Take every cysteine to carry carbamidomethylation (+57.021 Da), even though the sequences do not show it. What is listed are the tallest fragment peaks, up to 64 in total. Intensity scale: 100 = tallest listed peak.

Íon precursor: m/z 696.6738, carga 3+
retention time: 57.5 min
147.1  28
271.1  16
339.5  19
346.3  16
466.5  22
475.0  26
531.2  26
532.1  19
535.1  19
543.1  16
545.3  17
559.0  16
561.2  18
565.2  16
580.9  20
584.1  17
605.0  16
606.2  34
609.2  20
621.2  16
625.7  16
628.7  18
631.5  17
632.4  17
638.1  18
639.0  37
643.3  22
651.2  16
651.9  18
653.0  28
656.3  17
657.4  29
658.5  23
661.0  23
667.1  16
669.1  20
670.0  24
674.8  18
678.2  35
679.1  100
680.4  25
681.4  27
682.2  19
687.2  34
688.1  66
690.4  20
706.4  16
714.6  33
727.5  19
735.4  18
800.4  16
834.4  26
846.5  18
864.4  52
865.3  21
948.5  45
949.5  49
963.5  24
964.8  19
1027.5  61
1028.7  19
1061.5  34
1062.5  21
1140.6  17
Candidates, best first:
1. VARDTYQNLYEEM[+15.9949]LAQK: 99%
PTMs: oxidation on M13 | Calculated monoisotopic mass: 2086.9994 Da | Precursor mass error: +0.1 ppm | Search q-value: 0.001 | Measured neutral mass: 2087.000 Da
Peaks accounted for:
147.1 y1
346.3 y3
475.0 b8++
531.2 b9++
606.2 y5
706.4 b6
735.4 y6
834.4 b7
864.4 y7
865.3 y7 M+1
948.5 b8
1027.5 y8
1061.5 b9
1062.5 b9 M+1
1140.6 y9

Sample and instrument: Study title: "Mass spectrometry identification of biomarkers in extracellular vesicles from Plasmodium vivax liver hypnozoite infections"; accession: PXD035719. Conditions of this sample: material: plasma extracellular vesicles. Proteins were cut into peptides with trypsin. The peptide ions were fragmented by HCD; the mass spectrometer was Orbitrap Fusion Lumos. Low-resolution MS/MS; allow 0.5 m/z on fragment masses.